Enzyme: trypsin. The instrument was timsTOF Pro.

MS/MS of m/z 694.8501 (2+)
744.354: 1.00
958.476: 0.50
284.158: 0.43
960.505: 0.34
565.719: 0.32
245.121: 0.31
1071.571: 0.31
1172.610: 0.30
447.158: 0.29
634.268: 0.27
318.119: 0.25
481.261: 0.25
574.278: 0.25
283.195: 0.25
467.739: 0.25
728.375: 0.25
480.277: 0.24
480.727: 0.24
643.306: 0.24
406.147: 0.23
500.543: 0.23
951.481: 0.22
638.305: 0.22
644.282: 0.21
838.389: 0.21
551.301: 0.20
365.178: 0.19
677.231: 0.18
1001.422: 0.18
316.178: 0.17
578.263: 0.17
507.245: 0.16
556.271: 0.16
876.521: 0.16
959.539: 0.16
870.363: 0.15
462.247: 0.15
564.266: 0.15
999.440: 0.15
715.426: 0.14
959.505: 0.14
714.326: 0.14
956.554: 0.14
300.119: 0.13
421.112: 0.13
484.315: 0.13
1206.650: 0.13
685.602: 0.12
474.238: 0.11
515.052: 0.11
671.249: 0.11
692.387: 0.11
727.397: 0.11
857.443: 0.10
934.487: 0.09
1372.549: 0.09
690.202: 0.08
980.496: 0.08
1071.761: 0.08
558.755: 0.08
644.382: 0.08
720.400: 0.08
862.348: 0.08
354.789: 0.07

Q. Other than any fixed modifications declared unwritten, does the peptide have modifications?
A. No, there is none to report.

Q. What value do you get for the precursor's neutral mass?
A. First m/z − 1.00728, then × 2: 1387.686 Da.

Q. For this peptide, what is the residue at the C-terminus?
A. The residue is lysine (K).

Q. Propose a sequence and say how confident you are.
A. SETITLTYEFGK
Assignment confidence: 99%

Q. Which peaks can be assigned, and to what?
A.
y5	643.306
y6	744.354
y7	857.443
y8	958.476
y9	1071.571
y10	1172.610
b3-H2O	300.119
b7-H2O	728.375
internal LTYE	507.245

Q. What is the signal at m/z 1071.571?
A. m/z 1071.571 is y9: the last 9 residues (ITLTYEFGK), charge 1+.

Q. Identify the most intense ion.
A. m/z 744.354: y6, the last 6 residues (TYEFGK), charge 1+.